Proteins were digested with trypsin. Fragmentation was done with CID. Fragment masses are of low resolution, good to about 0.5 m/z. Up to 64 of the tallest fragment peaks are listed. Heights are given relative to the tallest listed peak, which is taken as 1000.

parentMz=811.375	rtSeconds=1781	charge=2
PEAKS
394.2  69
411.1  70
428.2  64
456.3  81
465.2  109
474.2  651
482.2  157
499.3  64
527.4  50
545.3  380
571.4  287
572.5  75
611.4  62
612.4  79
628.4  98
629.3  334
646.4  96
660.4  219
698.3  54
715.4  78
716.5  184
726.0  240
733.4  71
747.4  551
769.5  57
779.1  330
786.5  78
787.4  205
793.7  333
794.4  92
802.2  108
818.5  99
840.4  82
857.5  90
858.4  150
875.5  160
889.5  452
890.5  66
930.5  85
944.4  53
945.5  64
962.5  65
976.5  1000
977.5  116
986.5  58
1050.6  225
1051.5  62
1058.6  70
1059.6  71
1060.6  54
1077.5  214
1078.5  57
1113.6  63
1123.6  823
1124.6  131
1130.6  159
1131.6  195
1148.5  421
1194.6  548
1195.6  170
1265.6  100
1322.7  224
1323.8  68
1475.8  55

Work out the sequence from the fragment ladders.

For the precursor at m/z 811.375 in charge state 2+, the neutral mass is 1620.735 Da.

The y ladder begins at 19.018 (water plus a proton) and is read from the C-terminus:
y(n) 474.2: +455.2 = a gap that this step does not resolve
y(n) 545.3: +71.1 = A
y(n) 660.4: +115.1 = D
y(n) 747.4: +87.0 = S
y(n) 818.5: +71.1 = A
y(n) 889.5: +71.0 = A
y(n) 976.5: +87.0 = S
y(n) 1123.6: +147.1 = F
y(n) 1194.6: +71.0 = A
y(n) 1265.6: +71.0 = A
y(n) 1322.7: +57.1 = G
Subtract the last y ion from the whole peptide (MH+): 299.0 = possibly L/I + W (order not shown)

The b series is read from the N-terminus and starts from a proton (1.007):
b(n) 428.2: +427.2 = a gap that this step does not resolve
b(n) 499.3: +71.1 = A
b(n) 646.4: +147.1 = F
b(n) 733.4: +87.0 = S
b(n) 875.5: +142.1 = maybe A + A
b(n) 962.5: +87.0 = S
b(n) 1077.5: +115.0 = D
b(n) 1148.5: +71.0 = A
b(n) 1475.8: +327.3 = a gap that this step does not resolve
Between the last b ion and the whole peptide (MH+ - H2O): 127.9 = K/Q

So far the sequence reads (299.0 Da)GAAFSAASDA(327.3 Da)(K/Q), with masses in place of the unread parts.

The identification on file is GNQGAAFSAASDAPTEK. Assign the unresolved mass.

GNQ accounts for the 299.0 gap (calc. 299.123).
PTE accounts for the 327.3 gap (calc. 327.143).
Whole peptide: calculated 1620.738 Da, measured 1620.735.

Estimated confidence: 99%
Marked peaks:
474.2 y(4)+
545.3 y(5)+
660.4 y(6)+
747.4 y(7)+
818.5 y(8)+
889.5 y(9)+
976.5 y(10)+
1123.6 y(11)+
1194.6 y(12)+
1265.6 y(13)+
1322.7 y(14)+
726.0 y(15)++
428.2 b(5)+
499.3 b(6)+
646.4 b(7)+
733.4 b(8)+
875.5 b(10)+
962.5 b(11)+
1077.5 b(12)+
1148.5 b(13)+
1475.8 b(16)+
456.3 y(4)-H2O+
527.4 y(5)-H2O+
411.1 b(5)-NH3+
482.2 b(6)-NH3+
628.4 b(7)-H2O+
629.3 b(7)-NH3+
715.4 b(8)-H2O+
786.5 b(9)-H2O+
787.4 b(9)-NH3+
857.5 b(10)-H2O+
858.4 b(10)-NH3+
944.4 b(11)-H2O+
945.5 b(11)-NH3+
1059.6 b(12)-H2O+
1130.6 b(13)-H2O+
1131.6 b(13)-NH3+
802.2 precursor-H2O++
890.5 y(9)+ isotope
977.5 y(10)+ isotope
1078.5 b(12)+ isotope
1124.6 y(11)+ isotope
1195.6 y(12)+ isotope
1323.8 y(14)+ isotope